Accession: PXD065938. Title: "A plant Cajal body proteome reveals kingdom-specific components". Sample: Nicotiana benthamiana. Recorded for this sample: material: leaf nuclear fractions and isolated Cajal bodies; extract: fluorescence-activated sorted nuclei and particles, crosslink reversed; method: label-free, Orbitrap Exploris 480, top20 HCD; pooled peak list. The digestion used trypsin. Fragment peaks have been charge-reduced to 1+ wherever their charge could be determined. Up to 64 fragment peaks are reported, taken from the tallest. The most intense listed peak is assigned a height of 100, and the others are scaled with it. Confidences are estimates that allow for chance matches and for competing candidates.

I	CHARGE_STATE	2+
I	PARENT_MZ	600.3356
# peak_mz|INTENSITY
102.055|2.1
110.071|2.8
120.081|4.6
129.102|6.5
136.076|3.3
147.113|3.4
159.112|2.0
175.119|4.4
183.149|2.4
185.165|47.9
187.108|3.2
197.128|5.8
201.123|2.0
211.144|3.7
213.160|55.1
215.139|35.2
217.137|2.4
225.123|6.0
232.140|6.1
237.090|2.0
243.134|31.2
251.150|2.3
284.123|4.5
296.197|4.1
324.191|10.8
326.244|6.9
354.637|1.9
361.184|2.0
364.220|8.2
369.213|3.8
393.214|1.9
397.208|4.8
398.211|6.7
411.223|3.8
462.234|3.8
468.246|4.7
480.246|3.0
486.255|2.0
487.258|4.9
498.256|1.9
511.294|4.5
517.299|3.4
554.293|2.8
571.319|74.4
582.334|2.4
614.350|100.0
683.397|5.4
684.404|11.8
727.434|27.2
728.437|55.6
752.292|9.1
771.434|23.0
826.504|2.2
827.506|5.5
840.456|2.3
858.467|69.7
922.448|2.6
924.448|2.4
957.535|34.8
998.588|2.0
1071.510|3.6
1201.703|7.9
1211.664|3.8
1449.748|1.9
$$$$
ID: ELVSSLPIEGR (prob. 99%)
Modifications: none
Formula: C52H90N14O18
Error: +0.7 ppm
Cleavages seen: 8 of 10
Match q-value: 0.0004
Precursor neutral mass: 1198.657 Da
Peaks accounted for:
175.119	y1
232.140	y2
361.184	y3
571.319	y5
684.404	y6
771.434	y7
858.467	y8
957.535	y9
243.134	b2
554.293	y5-NH3
840.456	y8-H2O
225.123	b2-H2O
324.191	b3-H2O
411.223	b4-H2O
498.256	b5-H2O
102.055	a1
215.139	a2
159.112	internal VS-CO
183.149	internal LP-CO
185.165	internal LV-CO
187.108	internal VS
201.123	internal SL
211.144	internal LP
213.160	internal LV
397.208	internal PIEG